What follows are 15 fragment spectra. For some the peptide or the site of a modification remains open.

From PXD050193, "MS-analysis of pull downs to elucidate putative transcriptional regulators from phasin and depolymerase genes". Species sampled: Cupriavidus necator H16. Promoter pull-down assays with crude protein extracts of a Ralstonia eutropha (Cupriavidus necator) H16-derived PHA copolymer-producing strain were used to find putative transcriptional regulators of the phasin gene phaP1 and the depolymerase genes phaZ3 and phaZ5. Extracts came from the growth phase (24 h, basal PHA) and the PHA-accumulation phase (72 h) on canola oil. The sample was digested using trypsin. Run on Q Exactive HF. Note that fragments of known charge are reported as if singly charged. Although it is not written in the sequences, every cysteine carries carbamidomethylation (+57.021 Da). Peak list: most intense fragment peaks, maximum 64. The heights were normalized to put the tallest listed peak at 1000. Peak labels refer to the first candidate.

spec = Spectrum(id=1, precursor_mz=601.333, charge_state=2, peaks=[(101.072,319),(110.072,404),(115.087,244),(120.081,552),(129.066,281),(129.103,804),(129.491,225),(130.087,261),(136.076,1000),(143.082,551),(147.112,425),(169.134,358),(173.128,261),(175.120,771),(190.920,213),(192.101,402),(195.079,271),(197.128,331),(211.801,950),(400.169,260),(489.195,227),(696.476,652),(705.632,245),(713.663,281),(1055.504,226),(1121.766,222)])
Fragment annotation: nothing assigned
Peptide call: unassigned

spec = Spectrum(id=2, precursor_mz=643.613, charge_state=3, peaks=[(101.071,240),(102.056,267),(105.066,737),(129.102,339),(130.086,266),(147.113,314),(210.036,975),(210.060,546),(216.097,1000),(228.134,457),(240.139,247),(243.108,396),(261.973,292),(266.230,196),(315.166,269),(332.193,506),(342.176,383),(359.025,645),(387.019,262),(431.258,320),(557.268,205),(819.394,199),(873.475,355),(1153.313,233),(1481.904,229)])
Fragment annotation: nothing assigned
Peptide call: no peptide assigned

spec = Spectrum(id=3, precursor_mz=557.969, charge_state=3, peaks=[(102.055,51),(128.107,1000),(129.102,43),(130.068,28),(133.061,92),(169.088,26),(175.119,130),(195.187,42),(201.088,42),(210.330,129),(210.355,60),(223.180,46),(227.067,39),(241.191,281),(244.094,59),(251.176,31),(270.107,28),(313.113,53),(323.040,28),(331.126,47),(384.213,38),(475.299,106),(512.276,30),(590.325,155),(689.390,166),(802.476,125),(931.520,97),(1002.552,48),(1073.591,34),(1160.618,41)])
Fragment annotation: nothing assigned
Peptide call: unassigned

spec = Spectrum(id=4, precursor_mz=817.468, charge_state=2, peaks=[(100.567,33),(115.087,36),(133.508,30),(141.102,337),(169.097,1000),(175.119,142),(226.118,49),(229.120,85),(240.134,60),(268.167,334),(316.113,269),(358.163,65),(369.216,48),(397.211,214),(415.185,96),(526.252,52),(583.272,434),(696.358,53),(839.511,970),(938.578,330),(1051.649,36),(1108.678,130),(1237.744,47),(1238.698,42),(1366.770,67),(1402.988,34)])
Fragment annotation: nothing assigned
Peptide call: unidentified

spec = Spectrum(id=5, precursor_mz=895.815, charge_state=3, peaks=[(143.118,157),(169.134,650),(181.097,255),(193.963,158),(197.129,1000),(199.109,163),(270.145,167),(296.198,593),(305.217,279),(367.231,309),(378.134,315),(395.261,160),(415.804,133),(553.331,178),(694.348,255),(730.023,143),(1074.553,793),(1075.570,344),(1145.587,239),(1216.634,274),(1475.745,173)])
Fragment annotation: nothing assigned
Peptide call: unassigned

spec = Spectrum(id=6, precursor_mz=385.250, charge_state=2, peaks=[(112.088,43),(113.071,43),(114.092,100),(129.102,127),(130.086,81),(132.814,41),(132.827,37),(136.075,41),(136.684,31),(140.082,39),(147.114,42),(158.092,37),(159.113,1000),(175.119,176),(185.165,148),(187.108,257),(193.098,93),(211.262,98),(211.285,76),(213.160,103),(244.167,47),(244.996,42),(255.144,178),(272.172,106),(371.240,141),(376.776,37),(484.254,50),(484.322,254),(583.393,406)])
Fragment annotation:
| m/z | ion |
|---|---|
| 112.088 | immonium R-NH3 |
| 158.092 | y1-NH3 |
| 159.113 | a2 |
| 175.119 | y1 |
| 185.165 | VI-CO internal |
| 187.108 | b2 |
| 213.160 | VI internal |
| 255.144 | y2-NH3 |
| 272.172 | y2 |
| 371.240 | y3 |
| 484.322 | y4 |
| 583.393 | y5 |
Peptide call: SVVIVPR - 0.90
Mods: none | Chemical formula: C35H64N10O9 | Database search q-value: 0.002 | From protein: Abasic site processing protein (H16_B1101, Q0K282) | Protein positions: 174-180 | Stretches of unproven order: S1-V2

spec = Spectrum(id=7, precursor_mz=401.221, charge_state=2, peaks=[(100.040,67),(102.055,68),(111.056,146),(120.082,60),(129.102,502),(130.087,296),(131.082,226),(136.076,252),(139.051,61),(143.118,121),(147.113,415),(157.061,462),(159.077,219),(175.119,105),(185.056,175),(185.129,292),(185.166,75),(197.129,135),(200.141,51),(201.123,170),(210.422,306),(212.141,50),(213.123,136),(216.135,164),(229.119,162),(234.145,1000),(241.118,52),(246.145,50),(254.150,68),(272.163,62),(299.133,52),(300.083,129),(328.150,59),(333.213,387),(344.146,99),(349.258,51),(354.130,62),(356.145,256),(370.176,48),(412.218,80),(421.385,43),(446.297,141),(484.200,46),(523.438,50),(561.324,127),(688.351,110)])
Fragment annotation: nothing assigned
Peptide call: none found

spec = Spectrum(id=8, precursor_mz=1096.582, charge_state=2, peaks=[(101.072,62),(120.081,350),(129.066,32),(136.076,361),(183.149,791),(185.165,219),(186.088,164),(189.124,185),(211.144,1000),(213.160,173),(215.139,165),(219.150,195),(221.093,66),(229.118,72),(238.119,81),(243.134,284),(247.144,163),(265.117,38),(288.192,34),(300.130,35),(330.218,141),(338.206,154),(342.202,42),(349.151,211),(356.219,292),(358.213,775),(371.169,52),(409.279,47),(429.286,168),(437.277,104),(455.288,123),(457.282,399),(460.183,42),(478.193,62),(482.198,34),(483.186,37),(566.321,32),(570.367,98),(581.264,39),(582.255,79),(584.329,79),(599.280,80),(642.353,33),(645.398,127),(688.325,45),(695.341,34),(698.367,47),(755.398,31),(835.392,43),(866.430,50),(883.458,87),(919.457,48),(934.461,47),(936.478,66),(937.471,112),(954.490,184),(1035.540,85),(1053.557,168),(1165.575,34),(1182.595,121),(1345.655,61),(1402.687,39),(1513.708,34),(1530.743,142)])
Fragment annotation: nothing assigned
Peptide call: unassigned

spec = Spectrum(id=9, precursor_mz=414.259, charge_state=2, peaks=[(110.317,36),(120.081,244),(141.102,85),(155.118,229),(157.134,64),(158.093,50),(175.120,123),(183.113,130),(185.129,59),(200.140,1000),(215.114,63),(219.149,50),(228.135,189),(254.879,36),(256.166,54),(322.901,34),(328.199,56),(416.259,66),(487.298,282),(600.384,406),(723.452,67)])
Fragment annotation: nothing assigned
Peptide call: no confident match

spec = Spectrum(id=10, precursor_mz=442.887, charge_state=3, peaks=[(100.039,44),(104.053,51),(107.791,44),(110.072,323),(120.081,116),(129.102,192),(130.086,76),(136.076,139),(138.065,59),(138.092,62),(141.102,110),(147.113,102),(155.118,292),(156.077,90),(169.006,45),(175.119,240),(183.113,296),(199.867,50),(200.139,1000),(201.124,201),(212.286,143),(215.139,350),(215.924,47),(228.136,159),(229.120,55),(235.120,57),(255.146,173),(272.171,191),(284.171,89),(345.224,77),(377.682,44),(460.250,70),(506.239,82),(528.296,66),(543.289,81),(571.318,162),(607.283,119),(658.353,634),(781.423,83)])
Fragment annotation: nothing assigned
Peptide call: unidentified

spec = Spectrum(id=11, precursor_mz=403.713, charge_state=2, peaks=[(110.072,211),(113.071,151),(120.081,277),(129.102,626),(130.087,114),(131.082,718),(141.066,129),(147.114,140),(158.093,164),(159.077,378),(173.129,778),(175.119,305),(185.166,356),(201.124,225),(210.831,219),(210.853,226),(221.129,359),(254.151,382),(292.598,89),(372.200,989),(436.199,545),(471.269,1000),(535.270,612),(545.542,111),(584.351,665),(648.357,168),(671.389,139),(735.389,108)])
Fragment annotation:
| m/z | ion |
|---|---|
| 131.082 | a2 |
| 141.066 | b2-H2O |
| 158.093 | y1-NH3 |
| 159.077 | b2 |
| 175.119 | y1 |
| 254.151 | b3-H2O |
| 372.200 | y3-CH4SO |
| 436.199 | y3 |
| 471.269 | y4-CH4SO |
| 535.270 | y4 |
| 584.351 | y5-CH4SO |
| 648.357 | y5 |
| 671.389 | y6-CH4SO |
| 735.389 | y6 |
Peptide call: ASLVNM[Oxidation]R - 0.95
Mods: oxidation on M6 | Chemical formula: C32H59N11O11S | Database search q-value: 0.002 | From protein: 3-hydroxyacyl-CoA dehydrogenase/enoyl-CoA hydratase family protein (H16_A0461, Q0KEG0) | Protein positions: 732-738 | Stretches of unproven order: N5-M6

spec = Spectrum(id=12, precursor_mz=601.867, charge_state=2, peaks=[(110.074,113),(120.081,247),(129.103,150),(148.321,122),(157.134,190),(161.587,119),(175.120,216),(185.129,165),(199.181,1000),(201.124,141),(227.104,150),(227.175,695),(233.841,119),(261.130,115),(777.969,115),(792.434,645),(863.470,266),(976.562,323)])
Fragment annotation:
| m/z | ion |
|---|---|
| 120.081 | immonium F |
| 157.134 | IA-CO internal |
| 175.120 | y1 |
| 185.129 | IA internal |
| 199.181 | a2 |
| 227.175 | b2 |
| 792.434 | y8 |
| 863.470 | y9 |
| 976.562 | y10 |
Peptide call: LIIAGASAFALR - 0.90
Mods: none | Chemical formula: C56H95N15O14 | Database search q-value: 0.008 | From protein: Serine hydroxymethyltransferase (glyA, Q0K7W0) | Protein positions: 170-181 | Stretches of unproven order: G5-L11

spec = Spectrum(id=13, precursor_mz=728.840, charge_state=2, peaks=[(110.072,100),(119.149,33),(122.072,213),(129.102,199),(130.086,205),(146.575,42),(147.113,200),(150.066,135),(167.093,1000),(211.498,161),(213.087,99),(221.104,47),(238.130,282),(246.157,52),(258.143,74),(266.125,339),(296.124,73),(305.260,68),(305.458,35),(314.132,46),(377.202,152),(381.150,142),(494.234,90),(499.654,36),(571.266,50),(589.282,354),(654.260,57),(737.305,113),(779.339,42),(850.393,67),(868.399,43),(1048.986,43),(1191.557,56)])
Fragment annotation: nothing assigned
Peptide call: no confident match

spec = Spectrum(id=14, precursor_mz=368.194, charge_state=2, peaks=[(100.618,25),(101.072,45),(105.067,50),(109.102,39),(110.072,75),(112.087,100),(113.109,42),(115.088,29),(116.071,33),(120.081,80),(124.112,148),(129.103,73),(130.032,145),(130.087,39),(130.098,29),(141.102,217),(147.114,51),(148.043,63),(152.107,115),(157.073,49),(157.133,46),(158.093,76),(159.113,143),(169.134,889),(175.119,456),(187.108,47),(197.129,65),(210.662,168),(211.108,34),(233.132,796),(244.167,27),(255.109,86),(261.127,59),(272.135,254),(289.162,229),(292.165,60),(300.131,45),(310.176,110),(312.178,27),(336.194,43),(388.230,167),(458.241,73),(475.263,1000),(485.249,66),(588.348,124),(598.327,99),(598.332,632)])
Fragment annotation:
| m/z | ion |
|---|---|
| 112.087 | immonium R-NH3 |
| 158.093 | y1-NH3 |
| 175.119 | y1 |
| 197.129 | b2-CH4SO |
| 233.132 | a2 |
| 261.127 | b2 |
| 336.194 | precursor-CH4SO^2 |
| 458.241 | y5-NH3 |
| 475.263 | y5 |
| 588.348 | y6 |
Peptide call: M[Oxidation]LGSVGR - 0.25 / something unlisted - 0.75

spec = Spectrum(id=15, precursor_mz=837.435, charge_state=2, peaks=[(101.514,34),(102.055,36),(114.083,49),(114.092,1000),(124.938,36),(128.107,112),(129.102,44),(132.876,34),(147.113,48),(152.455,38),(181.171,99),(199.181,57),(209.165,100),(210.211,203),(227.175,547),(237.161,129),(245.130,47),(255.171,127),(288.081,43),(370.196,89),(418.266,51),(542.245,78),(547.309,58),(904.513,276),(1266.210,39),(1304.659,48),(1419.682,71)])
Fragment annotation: nothing assigned
Peptide call: no reliable match